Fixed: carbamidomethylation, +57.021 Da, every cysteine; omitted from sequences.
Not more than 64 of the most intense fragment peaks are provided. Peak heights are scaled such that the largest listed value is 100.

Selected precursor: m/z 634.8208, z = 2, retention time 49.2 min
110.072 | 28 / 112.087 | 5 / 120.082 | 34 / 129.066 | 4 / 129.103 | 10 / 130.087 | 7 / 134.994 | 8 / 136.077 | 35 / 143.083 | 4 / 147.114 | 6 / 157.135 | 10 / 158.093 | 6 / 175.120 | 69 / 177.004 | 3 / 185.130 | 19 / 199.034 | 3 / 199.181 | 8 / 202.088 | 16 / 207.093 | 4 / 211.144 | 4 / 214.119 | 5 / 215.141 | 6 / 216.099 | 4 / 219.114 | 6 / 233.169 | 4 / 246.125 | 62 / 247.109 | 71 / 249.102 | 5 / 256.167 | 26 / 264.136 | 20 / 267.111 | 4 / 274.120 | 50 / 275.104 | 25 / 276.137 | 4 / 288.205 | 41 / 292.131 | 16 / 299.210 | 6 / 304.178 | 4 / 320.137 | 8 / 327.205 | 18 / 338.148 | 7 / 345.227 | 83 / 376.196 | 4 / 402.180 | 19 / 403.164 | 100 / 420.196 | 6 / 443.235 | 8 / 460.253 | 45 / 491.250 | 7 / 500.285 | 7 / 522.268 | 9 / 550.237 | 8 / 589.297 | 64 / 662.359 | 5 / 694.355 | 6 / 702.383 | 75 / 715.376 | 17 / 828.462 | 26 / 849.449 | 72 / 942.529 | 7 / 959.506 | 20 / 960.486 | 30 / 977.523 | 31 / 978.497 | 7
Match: QYQFLEDAVR - very strong, 99%
Precursor error: +5.8 ppm | Matched intensity: 59% | From protein: Transcription intermediary factor 1-beta (TRIM28, Q13263) | Protein positions: 241-250 | Observed mass: 1267.627 Da | Residues whose order the peaks leave open: Q1-Y2, A8-V9
Annotated peaks:
175.120 → y1
345.227 → y3
460.253 → y4
589.297 → y5
702.383 → y6
849.449 → y7
292.131 → b2
158.093 → y1-NH3
959.506 → y8-H2O
960.486 → y8-NH3
274.120 → b2-H2O
275.104 → b2-NH3
402.180 → b3-H2O
403.164 → b3-NH3
550.237 → b4-NH3
264.136 → a2
276.137 → internal QF
112.087 → Imm-R-NH3
120.082 → Imm-F
136.077 → Imm-Y

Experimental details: The sample was taken from Homo sapiens. Fragmentation was carried out by HCD.